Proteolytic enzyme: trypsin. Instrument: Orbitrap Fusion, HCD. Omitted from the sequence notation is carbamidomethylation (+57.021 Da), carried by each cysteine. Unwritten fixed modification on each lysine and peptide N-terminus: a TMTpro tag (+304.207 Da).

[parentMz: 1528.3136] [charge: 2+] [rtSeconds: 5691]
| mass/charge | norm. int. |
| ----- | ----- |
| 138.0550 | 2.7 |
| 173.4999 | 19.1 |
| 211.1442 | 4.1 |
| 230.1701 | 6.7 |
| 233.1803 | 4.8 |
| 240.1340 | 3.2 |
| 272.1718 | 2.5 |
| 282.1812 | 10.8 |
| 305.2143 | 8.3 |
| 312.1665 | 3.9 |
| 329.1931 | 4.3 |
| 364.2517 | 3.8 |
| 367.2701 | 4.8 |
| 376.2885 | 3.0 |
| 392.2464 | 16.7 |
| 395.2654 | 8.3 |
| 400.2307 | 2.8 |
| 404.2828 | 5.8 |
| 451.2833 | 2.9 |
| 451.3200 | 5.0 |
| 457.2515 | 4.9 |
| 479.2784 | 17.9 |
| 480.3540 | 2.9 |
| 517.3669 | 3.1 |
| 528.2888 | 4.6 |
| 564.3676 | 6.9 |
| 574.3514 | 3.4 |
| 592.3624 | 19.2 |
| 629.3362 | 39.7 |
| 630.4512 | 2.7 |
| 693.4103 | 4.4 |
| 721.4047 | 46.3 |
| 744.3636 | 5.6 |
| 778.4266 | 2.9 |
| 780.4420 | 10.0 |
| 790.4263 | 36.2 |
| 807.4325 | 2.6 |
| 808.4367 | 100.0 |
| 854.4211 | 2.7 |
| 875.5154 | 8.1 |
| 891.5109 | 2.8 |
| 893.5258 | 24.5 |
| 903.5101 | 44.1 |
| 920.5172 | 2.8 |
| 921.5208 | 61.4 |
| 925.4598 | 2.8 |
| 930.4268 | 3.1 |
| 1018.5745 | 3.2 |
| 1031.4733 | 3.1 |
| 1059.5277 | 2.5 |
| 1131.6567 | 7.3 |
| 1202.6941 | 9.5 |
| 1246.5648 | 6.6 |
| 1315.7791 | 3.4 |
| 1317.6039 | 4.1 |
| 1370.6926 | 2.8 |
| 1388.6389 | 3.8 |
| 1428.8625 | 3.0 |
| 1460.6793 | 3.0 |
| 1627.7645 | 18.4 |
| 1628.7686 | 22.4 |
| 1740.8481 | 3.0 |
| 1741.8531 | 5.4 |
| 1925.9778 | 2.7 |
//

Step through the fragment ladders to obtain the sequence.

The precursor m/z of 1528.3136 at charge 2+ translates to a neutral mass of 3054.613 Da.

y series, C-terminal residue first, counted from water plus a proton (19.018):
y2 272.1718: +253.1540 = perhaps P + R (order unknown)
y3 329.1931: +57.0213 = G
y4 400.2307: +71.0376 = A
y5 457.2515: +57.0208 = G
y6 528.2888: +71.0373 = A
y7 629.3362: +101.0474 = T
y8 744.3636: +115.0274 = D
y? 930.4268: +186.0632 = perhaps W, or A + D, or E + G (order unknown)
y? 1031.4733: +101.0465 = T
y? 1246.5648: +215.0915 = perhaps N + T, or Q + S (order unknown)
y? 1317.6039: +71.0391 = A
y? 1388.6389: +71.0350 = A
y? 1627.7645: +239.1256 = an open gap
y? 1740.8481: +113.0836 = L/I
Last y -> MH+ (whole peptide): 1314.77 = an open gap

b fragments, read from the N-terminus, starting with one proton (1.007):
b1 392.2464: +391.2391 = S with the terminal +304.21
b2 479.2784: +87.0320 = S
b3 592.3624: +113.0840 = L/I
b4 721.4047: +129.0423 = E
b5 808.4367: +87.0320 = S
b6 921.5208: +113.0841 = L/I
b7 1018.5745: +97.0537 = P
b8 1131.6567: +113.0822 = L/I
b9 1202.6941: +71.0374 = A
b10 1315.7791: +113.0850 = L/I
b11 1428.8625: +113.0834 = L/I

From these steps alone: SSLESLPLALL<239.1256>AA<215.0915>T<186.0632>DTAGAG<253.1540>. L stands for leucine or isoleucine, which have the same mass.

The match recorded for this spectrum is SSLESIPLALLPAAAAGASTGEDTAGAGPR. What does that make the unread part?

- PAA: calculated 239.127, observed 239.1256
- GAS: calculated 215.091, observed 215.0915
- GE: calculated 186.064, observed 186.0632
- PR: calculated 253.154, observed 253.1540
Peptide mass: 3054.616 Da (calculated).

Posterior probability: 99%
Peak assignments: 211.14 IP internal, 240.13 PAA internal, 272.17 y2, 282.18 PLA internal, 305.21 intact tag, 312.17 y3-17, 329.19 y3, 364.25 a1, 392.25 b1, 395.27 IPLA internal, 400.23 y4, 451.28 a2, 457.25 y5, 479.28 b2, 528.29 y6, 564.37 a3, 574.35 b3-18, 592.36 b3, 629.34 y7, 693.41 a4, 721.40 b4, 744.36 y8, 780.44 a5, 790.43 b5-18, 808.44 b5, 893.53 a6, 903.51 b6-18, 921.52 b6, 930.43 y10, 1018.57 b7, 1031.47 y11, 1131.66 b8, 1202.69 b9, 1246.56 y14, 1315.78 b10, 1317.60 y15, 1388.64 y16, 1428.86 b11, 1627.76 y19, 1628.77 y19 isotope, 1740.85 y20, 1741.85 y20 isotope